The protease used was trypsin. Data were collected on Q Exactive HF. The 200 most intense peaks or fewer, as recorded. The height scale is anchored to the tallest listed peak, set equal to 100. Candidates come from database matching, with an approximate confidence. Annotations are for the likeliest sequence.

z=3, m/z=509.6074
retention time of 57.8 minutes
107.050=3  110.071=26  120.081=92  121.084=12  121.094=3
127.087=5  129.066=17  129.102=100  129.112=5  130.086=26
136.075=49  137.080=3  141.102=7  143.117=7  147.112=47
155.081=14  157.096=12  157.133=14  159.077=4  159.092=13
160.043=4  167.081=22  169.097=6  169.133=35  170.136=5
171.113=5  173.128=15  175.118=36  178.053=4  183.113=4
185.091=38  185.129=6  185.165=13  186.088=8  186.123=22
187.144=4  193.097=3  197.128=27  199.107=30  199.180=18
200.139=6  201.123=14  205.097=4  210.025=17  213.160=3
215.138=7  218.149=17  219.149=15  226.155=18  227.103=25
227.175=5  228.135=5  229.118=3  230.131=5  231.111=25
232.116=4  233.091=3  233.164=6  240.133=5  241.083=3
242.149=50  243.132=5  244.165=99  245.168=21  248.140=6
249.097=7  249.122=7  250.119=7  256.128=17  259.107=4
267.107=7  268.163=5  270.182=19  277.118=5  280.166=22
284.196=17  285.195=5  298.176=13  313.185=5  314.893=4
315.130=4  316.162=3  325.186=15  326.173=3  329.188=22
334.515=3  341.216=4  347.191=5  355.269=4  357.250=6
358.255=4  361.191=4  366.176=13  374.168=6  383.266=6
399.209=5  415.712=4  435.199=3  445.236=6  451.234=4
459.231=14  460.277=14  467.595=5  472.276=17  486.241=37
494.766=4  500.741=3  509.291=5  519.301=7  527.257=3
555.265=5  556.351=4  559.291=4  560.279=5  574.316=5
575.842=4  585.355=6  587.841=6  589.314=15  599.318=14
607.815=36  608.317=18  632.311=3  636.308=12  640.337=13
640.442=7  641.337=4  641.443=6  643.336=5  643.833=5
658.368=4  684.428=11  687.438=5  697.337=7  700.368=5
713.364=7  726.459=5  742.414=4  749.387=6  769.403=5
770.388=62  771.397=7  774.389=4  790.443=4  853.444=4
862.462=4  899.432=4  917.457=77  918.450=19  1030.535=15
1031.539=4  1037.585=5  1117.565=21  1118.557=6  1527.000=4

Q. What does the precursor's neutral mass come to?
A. Using (m/z − 1.00728) × 3, the mass is 1525.800 Da.

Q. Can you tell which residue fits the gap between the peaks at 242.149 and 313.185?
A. The interval measures 71.036 and matches alanine (A), residue mass 71.037.

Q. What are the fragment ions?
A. 110.071 = immonium H, 120.081 = immonium F, 121.084 = immonium F isotope, 129.066 = b2, 129.112 = immonium R, 175.118 = y1, 242.149 = b3, 256.128 = int APS, 280.166 = int PSI-H2O, 298.176 = int PSI, 313.185 = b4, 399.209 = y3, 459.231 = y8++, 486.241 = y4, 559.291 = y10++, 599.318 = y5, 607.815 = y11++, 608.317 = y11++ isotope, 643.336 = y12++, 643.833 = y12++ isotope, 713.364 = y6, 770.388 = y7, 771.397 = y7 isotope, 899.432 = y8-H2O, 917.457 = y8, 1030.535 = y9, 1031.539 = y9 isotope, 1117.565 = y10

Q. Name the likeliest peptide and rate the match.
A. GAIAPSIFGNISSHR, probability 0.99

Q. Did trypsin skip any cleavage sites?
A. No.

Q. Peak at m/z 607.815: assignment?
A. The identity of the m/z 607.815 peak is y11++: the last 11 residues (PSIFGNISSHR), charge 2+.

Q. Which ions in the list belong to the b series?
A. b2, b3 and b4.